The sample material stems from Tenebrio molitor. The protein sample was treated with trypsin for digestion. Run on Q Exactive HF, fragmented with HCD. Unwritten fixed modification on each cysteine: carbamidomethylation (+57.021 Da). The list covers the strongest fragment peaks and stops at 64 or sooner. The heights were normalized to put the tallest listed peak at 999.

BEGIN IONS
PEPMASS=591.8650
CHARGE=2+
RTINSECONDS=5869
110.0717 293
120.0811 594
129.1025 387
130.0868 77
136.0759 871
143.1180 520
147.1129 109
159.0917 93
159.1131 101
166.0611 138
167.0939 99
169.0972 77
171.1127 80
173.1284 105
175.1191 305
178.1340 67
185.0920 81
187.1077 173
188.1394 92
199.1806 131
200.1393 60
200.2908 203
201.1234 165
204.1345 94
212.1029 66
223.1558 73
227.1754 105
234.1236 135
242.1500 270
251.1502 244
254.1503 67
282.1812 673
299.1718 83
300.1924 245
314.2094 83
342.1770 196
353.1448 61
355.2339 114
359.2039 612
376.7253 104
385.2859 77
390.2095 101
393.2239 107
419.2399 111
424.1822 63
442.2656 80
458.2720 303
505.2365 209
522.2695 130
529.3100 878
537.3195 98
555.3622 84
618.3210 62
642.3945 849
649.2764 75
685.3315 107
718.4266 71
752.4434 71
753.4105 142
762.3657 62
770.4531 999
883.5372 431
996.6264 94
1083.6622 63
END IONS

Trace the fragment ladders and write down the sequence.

Charge 2+ and m/z 591.8650 put the neutral mass of the precursor at 1181.715 Da.

y ions read from the C-terminal end; the starting point is water plus a proton (19.018):
y1 175.1191: +156.1013 = R
y3 359.2039: +184.0848 = a gap consistent with P + S
y4 458.2720: +99.0681 = V
y5 529.3100: +71.0380 = A
y6 642.3945: +113.0845 = L/I
y7 770.4531: +128.0586 = Q
y8 883.5372: +113.0841 = L/I
y9 996.6264: +113.0892 = L/I
y10 1083.6622: +87.0358 = S
The last y ion falls 99.06 short of MH+, which corresponds to V

With a proton (1.007) as the starting point, the b ladder from the N-terminus reads:
b2 187.1077: +186.1004 = a gap consistent with S + V
b3 300.1924: +113.0847 = L/I

What the steps support is VSLLQLAV(184.0848 Da)R; they leave the rest open. Mass does not tell L from I, so L stands for either.

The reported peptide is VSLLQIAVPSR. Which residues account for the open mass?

184.0848 = PS (calculated 184.085)
Its calculated mass is 1181.713 Da, and the precursor gives 1181.715.

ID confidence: 0.99
Matched peaks: 770.4531 [y7], 529.3100 [y5], 642.3945 [y6], 282.1812 [b3-H2O], 359.2039 [y3], 143.1180 [internal-AV-CO], 883.5372 [y8], 175.1191 [y1], 458.2720 [y4], 242.1500 [internal-LQ], 300.1924 [b3], 342.1770 [y3-NH3], 187.1077 [b2], 201.1234 [internal-SL], 199.1806 [internal-LL-CO], 355.2339 [internal-LLQ], 173.1284 [internal-SL-CO], 227.1754 [internal-LL], 376.7253 [y7-H2O++], 159.1131 [a2], 996.6264 [y9], 314.2094 [internal-SLL], 185.0920 [internal-PS], 442.2656 [internal-SLLQ], 171.1127 [internal-AV], 169.0972 [b2-H2O], 752.4434 [y7-H2O], 1083.6622 [y10]